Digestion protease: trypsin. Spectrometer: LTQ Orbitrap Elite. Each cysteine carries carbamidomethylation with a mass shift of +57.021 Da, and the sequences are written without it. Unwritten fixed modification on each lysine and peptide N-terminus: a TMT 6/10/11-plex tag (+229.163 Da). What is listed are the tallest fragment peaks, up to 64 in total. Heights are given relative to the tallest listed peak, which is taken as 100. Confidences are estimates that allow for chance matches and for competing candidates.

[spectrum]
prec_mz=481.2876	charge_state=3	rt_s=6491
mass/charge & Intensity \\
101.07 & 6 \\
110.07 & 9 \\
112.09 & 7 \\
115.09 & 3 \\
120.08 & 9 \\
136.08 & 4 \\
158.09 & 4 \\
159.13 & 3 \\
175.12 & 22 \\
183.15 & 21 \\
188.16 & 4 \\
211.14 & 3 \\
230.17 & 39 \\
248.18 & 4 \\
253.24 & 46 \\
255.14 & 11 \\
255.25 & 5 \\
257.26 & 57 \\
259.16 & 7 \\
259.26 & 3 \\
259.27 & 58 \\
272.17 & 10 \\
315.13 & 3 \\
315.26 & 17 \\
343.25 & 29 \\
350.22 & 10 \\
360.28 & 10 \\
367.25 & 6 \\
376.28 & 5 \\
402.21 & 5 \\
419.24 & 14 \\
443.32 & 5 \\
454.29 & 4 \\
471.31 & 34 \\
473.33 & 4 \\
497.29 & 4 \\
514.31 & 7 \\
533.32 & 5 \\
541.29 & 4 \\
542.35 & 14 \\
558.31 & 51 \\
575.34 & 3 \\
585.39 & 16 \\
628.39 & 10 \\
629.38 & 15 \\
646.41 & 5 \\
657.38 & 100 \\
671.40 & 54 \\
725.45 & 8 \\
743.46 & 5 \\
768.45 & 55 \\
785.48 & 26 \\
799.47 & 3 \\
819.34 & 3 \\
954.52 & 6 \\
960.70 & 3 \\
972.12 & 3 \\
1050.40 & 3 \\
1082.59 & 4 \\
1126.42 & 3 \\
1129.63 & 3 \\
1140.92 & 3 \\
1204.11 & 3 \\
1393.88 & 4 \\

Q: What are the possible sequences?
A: LQADPIRFPR
Reliability: very high

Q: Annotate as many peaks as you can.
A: {"imm Q": 101.07, "imm R-NH3": 112.09, "imm F": 120.08, "y1-NH3": 158.09, "y1": 175.12, "int(PI-CO)": 183.15, "int(PI)": 211.14, "intact tag": 230.17, "y2-NH3": 255.14, "y2": 272.17, "int(QAD)": 315.13, "a1": 315.26, "b1": 343.25, "int(PIR)": 367.25, "y3-NH3": 402.21, "y3": 419.24, "a2": 443.32, "b2-NH3": 454.29, "b2": 471.31, "int(PIRF)": 514.31, "b3": 542.35, "y4-NH3": 558.31, "y4": 575.34, "a4": 629.38, "b4": 657.38, "y5-NH3": 671.40, "y6-NH3": 768.45, "y6": 785.48, "y8-NH3": 954.52}

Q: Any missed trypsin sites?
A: 1 missed, following R7.

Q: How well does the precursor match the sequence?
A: The mass error is +0.4 ppm, as the calculated m/z is 481.2874.

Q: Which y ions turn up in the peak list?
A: y1, y2, y3, y4 and y6.

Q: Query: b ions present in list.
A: b1, b2, b3 and b4.